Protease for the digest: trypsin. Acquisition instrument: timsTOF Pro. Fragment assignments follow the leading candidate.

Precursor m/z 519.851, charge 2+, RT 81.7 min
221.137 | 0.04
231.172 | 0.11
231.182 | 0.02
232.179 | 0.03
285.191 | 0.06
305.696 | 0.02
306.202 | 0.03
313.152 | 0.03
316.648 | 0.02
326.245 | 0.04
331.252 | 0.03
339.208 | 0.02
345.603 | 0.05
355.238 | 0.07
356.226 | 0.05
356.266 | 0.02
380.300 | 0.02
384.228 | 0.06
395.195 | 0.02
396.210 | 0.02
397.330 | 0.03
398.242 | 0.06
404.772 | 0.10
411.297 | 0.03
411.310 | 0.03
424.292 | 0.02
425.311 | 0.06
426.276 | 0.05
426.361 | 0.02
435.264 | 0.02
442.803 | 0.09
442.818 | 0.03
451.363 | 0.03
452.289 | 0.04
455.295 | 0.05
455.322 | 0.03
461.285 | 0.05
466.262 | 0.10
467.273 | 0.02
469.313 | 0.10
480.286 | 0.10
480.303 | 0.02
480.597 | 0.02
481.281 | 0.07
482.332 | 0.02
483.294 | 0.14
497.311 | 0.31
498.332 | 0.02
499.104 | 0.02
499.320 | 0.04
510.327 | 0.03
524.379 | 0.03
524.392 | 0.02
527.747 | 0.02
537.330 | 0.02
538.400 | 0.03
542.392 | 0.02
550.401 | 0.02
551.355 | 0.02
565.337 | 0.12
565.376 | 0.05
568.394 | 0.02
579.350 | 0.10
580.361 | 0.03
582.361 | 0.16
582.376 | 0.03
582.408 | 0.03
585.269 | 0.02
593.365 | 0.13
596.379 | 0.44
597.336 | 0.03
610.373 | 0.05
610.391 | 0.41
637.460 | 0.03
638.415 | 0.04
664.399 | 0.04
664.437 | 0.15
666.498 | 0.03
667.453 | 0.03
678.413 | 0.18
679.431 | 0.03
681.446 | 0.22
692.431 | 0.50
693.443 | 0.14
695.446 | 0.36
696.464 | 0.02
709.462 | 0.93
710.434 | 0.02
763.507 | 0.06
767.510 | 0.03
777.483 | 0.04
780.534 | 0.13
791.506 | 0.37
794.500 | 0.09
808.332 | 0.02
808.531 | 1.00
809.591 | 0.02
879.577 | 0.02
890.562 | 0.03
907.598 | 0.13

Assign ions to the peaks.
y2	231.172
internal-LGNV	384.228
b4	398.242
y4-H2O	411.297
a5	469.313
b5-NH3	480.286
b5	497.311
y5	542.392
b6-NH3	593.365
b6	610.391
b7-NH3	692.431
b7	709.462
a8	780.534
b8-NH3	791.506
b8	808.531
b9-NH3	890.562
b9	907.598

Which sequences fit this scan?
* LLGNVLVVVL | 0.98